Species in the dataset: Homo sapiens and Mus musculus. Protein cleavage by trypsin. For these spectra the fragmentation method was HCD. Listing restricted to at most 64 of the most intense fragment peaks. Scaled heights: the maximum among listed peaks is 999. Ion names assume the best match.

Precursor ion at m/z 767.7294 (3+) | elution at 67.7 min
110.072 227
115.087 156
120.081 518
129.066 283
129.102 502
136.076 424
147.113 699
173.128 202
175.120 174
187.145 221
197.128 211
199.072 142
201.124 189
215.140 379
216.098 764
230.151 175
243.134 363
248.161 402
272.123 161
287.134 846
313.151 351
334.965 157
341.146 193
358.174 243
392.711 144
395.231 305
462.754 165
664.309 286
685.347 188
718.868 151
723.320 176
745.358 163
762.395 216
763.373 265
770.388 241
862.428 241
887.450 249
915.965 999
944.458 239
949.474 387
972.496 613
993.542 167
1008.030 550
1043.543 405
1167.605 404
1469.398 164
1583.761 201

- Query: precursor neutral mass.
  By the relation M = (m/z − 1.00728) × 3, M is 2300.166 Da.

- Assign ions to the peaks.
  {"147.11": "y1", "248.16": "y2", "395.23": "y3", "1167.61": "y9", "770.39": "y12²⁺", "887.45": "y14²⁺", "915.97": "y15²⁺", "972.50": "y16²⁺", "1008.03": "y17²⁺", "1043.54": "y18²⁺", "216.10": "b2", "287.13": "b3", "358.17": "b4", "129.10": "y1-H2O", "230.15": "y2-H2O", "199.07": "b2-NH3", "341.15": "b4-NH3", "745.36": "b8-NH3", "685.35": "b13-H2O²⁺", "120.08": "imm(F)", "136.08": "imm(Y)"}

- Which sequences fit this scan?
  1. TNAALGFSQMLPRDQYLFTK (confidence 99%)

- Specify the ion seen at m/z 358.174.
  m/z 358.174, ion b4, the first 4 residues (TNAA), charge 1+.

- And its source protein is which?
  Mitochondrial inner membrane m-AAA protease component paraplegin (Spg7, Q3ULF4, Mus musculus), residues 600 to 619.

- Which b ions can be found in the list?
  b2, b3 and b4.

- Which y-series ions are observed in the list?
  y1, y2, y3, y9, y12, y14, y15, y16, y17 and y18.